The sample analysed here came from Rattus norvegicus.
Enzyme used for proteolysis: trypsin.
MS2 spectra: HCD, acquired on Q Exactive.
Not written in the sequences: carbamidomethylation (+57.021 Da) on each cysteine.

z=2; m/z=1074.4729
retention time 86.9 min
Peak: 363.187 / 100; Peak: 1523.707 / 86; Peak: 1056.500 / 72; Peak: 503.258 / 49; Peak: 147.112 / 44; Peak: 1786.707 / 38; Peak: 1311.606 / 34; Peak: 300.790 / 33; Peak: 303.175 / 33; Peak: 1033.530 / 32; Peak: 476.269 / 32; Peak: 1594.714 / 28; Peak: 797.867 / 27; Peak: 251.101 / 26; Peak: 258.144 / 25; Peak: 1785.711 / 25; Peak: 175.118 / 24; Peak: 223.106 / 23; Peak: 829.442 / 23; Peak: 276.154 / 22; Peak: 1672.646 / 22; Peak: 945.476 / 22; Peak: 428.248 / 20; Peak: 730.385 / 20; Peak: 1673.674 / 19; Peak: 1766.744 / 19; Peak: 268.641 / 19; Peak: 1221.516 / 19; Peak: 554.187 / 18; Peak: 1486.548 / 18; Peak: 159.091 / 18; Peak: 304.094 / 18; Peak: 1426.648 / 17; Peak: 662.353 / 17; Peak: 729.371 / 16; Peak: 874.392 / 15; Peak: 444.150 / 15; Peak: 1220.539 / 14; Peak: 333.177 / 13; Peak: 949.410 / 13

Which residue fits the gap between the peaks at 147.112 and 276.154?
They sit 129.042 apart, and that matches glutamate (E) (residue mass 129.043).

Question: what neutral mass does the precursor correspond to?
In daltons, 2146.931, from (m/z − 1.00728) × 2.

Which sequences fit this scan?
YSMGDAPDYDRSQWLSEK
Confidence: near certain, 99%

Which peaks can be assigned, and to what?
147.112 [y1+]; 276.154 [y2+]; 363.187 [y3+]; 476.269 [y4+]; 662.353 [y5+]; 1033.530 [y8+]; 1311.606 [y10+]; 1426.648 [y11+]; 1523.707 [y12+]; 1594.714 [y13+]; 797.867 [y13++]; 949.410 [y16++]; 251.101 [b2+]; 554.187 [b5+]; 1672.646 [b14+]; 1785.711 [b15+]; 258.144 [y2-H2O+]; 223.106 [a2+]; 304.094 [int(MGD)]; 159.091 [immonium W]; 1786.707 [b15+ isotope]

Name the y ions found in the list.
y1, y2, y3, y4, y5, y8, y10, y11, y12, y13 and y16.